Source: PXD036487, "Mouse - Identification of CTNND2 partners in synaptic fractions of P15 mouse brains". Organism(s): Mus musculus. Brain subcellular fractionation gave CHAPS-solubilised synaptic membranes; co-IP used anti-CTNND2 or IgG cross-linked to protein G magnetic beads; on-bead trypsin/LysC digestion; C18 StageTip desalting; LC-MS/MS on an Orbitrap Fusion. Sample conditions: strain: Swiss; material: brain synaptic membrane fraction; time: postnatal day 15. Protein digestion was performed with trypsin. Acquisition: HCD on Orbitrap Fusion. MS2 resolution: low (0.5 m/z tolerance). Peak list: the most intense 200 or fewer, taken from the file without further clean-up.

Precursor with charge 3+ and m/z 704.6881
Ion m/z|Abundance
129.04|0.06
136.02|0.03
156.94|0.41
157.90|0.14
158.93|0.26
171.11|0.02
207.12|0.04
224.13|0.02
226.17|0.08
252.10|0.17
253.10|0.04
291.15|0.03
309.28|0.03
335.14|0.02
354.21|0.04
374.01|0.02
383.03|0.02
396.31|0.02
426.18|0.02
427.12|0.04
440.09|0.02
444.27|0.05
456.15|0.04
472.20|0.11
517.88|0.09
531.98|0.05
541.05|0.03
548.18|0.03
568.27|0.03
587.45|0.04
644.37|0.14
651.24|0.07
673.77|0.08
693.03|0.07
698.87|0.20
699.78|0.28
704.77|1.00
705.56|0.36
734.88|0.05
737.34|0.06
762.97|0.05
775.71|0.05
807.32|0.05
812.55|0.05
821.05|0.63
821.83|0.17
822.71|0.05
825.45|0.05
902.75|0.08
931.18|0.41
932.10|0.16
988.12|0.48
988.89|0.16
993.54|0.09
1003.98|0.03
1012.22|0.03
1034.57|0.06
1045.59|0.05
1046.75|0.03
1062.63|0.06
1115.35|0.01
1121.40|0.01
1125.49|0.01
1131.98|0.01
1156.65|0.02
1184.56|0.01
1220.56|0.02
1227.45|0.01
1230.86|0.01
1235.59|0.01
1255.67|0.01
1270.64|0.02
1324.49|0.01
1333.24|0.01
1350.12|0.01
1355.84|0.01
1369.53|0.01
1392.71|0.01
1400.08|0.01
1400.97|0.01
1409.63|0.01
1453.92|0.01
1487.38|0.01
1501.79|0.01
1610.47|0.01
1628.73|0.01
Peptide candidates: {"HNGYPQQPQPSPAQRPGPR": "90%"}
Mods: none; Formula: C91H138N32O27; Error: +0.7 ppm; Bond coverage: 7 of 18; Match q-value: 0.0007; Protein's organism: Mus musculus; Residues the ladder does not order: P5-Q7, P8-Q9, P10-R15, P16-R19
Peak annotations: 821.05 y15 2+; 988.12 y18 2+; 156.94 y1-H2O; 931.18 y17 2+; 699.78 y13-H2O 2+ or y13-NH3 2+; 698.87 precursor-H2O 3+; 252.10 b2; 644.37 y12 2+; 472.20 b4; 902.75 y16 2+; 693.03 b13-H2O 2+; 1062.63 y10; 444.27 a4; 531.98 y10 2+; 807.32 b7-H2O; 825.45 b7; 1045.59 y10-NH3; 291.15 b3-H2O; 309.28 b3; 1046.75 y10-NH3 isotope; 136.02 imm. Y; 426.18 y4; 224.13 a2; 1270.64 y12-NH3